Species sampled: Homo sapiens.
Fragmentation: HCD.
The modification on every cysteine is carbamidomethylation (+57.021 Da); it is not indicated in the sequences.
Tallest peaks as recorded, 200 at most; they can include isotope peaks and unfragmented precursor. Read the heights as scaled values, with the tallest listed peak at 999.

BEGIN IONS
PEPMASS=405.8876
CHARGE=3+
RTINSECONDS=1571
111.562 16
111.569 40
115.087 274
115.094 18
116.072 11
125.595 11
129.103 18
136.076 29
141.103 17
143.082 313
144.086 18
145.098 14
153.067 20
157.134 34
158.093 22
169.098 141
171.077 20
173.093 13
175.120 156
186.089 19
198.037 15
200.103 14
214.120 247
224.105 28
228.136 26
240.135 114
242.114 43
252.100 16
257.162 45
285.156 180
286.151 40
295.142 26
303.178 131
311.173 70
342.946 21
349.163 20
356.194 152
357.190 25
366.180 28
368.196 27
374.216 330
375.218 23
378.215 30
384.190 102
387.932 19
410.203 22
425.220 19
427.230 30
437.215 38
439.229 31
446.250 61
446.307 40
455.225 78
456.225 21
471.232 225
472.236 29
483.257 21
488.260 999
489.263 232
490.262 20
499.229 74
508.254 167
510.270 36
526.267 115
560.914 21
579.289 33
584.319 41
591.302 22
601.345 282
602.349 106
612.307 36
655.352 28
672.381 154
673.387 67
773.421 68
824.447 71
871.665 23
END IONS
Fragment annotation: 175.120 (y1), 303.178 (y2), 374.216 (y3), 488.260 (y4), 601.345 (y5), 672.381 (y6), 143.082 (b2), 214.120 (b3), 285.156 (b4), 356.194 (b5), 158.093 (y1-NH3), 286.151 (y2-NH3), 357.190 (y3-NH3), 471.232 (y4-NH3), 584.319 (y5-NH3), 655.352 (y6-NH3), 378.215 (y7-H2O++), 425.220 (b6-H2O), 526.267 (b7-H2O), 115.087 (a2), 257.162 (a4), 145.098 (TA-CO internal), 173.093 (TA internal), 186.089 (NA internal), 200.103 (AQ internal), 228.136 (IN internal), 427.230 (INAQ internal), 144.086 (b2 isotope), 375.218 (y3 isotope), 472.236 (y4-NH3 isotope), 489.263 (y4 isotope), 490.262 (y4 2nd isotope), 602.349 (y5 isotope), 673.387 (y6 isotope)
Suggested sequence: AAAAASTAINAQR (confidence 99%)
Molecular formula: C49H86N18O18; Error: +3.5 ppm; Backbone bonds with an ion: 10 of 12; Protein match: Pseudouridylate synthase RPUSD4, mitochondrial (RPUSD4, Q96CM3); Residues: 33-45